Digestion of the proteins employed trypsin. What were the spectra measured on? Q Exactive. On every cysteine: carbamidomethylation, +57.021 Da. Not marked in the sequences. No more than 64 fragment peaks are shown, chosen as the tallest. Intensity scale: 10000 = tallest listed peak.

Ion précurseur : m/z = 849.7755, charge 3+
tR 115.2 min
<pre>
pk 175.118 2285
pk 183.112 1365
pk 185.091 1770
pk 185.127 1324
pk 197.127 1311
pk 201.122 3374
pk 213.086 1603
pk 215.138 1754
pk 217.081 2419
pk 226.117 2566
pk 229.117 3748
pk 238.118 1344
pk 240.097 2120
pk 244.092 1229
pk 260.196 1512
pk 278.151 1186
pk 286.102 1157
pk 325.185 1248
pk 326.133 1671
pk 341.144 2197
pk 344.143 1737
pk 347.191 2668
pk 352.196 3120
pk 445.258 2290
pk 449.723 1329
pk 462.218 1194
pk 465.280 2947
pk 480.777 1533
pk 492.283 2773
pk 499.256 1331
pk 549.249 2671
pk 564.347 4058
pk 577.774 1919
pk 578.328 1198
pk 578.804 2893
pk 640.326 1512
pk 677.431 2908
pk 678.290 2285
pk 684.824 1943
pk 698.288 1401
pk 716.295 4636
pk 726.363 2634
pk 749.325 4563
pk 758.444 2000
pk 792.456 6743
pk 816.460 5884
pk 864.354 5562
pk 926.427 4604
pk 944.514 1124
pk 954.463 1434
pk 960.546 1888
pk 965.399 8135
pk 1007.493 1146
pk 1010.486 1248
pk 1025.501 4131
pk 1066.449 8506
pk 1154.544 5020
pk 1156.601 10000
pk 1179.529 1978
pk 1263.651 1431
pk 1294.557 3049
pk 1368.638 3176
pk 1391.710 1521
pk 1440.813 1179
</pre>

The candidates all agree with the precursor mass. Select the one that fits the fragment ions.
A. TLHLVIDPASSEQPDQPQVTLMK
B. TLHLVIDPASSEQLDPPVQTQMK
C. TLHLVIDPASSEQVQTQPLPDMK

A, peptide TLHLVIDPASSEQPDQPQVTLMK.

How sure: secure, 99%
Peak identities: 197.127 (b2-H2O), 215.138 (b2), 278.151 (y2), 325.185 (int PQV), 341.144 (int QPD), 352.196 (b3), 445.258 (b8^2), 465.280 (b4), 480.777 (b9^2), 492.283 (y4), 564.347 (b5), 578.804 (y10^2), 677.431 (b6), 792.456 (b7), 816.460 (y7), 944.514 (y8), 960.546 (b9), 1156.601 (y10), 1263.651 (b12), 1391.710 (b13)